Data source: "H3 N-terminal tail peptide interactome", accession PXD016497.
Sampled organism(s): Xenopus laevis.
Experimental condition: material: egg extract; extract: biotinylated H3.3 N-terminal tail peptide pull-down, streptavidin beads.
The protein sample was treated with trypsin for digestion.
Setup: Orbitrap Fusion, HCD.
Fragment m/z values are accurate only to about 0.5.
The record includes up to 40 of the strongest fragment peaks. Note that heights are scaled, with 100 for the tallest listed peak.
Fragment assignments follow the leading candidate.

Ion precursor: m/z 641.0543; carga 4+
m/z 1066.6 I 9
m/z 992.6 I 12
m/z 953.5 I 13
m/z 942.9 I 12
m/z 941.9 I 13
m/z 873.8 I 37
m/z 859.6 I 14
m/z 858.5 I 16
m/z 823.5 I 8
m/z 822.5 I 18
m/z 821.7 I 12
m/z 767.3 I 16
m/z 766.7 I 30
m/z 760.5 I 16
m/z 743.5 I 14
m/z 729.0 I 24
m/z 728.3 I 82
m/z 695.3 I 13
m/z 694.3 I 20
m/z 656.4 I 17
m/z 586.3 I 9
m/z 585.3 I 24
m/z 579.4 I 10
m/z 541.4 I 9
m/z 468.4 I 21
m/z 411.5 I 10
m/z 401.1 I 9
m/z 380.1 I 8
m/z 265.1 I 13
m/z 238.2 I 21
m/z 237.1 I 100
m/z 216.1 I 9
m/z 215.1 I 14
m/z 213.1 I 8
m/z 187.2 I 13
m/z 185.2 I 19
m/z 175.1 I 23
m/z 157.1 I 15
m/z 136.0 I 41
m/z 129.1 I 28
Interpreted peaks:
m/z 175.1: y1
m/z 579.4: y4
m/z 694.3: y5
m/z 822.5: y6
m/z 468.4: y7++
m/z 873.8: y14++
m/z 941.9: y15++
m/z 992.6: y16++
m/z 728.3: y18+++
m/z 766.7: y19+++
m/z 265.1: b2
m/z 380.1: b3
m/z 157.1: y1-H2O
m/z 237.1: a2
m/z 136.0: immonium Y
m/z 823.5: y6 isotope
Peptide matches:
1. TYDPTTHFETTCNDIKDIYKR, probability 99%
Modifications: none; Chemical formula: C112H169N29O38S; Error: -0.9 ppm; Residues whose order the peaks leave open: T1-Y2, P4-T5, F8-D14, I18-K20